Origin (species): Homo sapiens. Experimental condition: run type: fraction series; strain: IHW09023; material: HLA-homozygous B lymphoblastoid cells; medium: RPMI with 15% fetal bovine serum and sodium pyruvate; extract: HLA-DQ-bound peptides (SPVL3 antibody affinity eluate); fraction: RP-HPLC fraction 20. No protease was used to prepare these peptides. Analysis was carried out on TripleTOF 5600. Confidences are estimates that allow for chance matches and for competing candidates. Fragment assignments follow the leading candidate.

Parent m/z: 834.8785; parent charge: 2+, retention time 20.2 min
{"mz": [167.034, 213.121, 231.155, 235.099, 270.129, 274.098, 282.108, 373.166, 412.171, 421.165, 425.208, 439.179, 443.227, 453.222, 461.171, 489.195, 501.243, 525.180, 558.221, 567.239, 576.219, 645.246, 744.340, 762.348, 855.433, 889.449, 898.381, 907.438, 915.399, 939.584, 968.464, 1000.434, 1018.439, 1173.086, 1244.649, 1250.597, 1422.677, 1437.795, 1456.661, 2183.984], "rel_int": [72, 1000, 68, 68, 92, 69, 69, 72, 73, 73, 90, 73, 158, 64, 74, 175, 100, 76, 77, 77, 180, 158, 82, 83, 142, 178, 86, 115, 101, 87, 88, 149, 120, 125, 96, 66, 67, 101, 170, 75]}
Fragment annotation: 213.121 y2 +PP; 425.208 y4 +PD; 576.219 b5; 1018.439 b10; 282.108 b3-H2O; 558.221 b5-H2O; 645.246 b6-H2O; 1000.434 b10-H2O; 439.179 internal-PEPD; 489.195 internal-PDFE
Best candidate: SPDFESVQAGPEPDPP, probability 90%
Modified residues: none
Calculated mass: 1667.7315 Da
Intensity explained: 43%
Cleavages seen: 4 of 15
Observed mass: 1667.742 Da
Residues whose order the peaks leave open: S1-E5, S6-G10, P11-E12, P13-D14